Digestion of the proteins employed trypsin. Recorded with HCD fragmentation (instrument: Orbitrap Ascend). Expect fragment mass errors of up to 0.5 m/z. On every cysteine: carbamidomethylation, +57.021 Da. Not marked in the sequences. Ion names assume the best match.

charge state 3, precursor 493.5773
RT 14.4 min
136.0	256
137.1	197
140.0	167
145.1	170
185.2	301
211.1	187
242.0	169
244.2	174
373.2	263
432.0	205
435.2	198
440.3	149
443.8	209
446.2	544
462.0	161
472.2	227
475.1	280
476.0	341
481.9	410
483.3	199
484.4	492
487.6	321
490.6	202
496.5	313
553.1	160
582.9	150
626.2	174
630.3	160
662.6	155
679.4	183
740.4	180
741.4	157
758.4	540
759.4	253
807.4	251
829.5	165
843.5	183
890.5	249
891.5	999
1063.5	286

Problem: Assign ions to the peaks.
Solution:
y5: 679.4
y7 +PD: 891.5
y7²⁺: 446.2
y8²⁺ +T: 496.5
y9 +A: 1063.5
y10²⁺ +T: 582.9
y11²⁺ +S: 626.2
b2-NH3: 211.1
p-H2O³⁺: 487.6

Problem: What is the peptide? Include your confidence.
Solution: INSTATPDQDR(+10.01)DK(+8.01) - 99%

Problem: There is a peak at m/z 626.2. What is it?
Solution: The peak at m/z 626.2 is assigned to y11²⁺, which represents the last 11 residues (STATPDQDRDK), charge 2+.

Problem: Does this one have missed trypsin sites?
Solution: Missed sites: 0.

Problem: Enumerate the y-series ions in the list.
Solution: y5, y7, y8, y9, y10 and y11.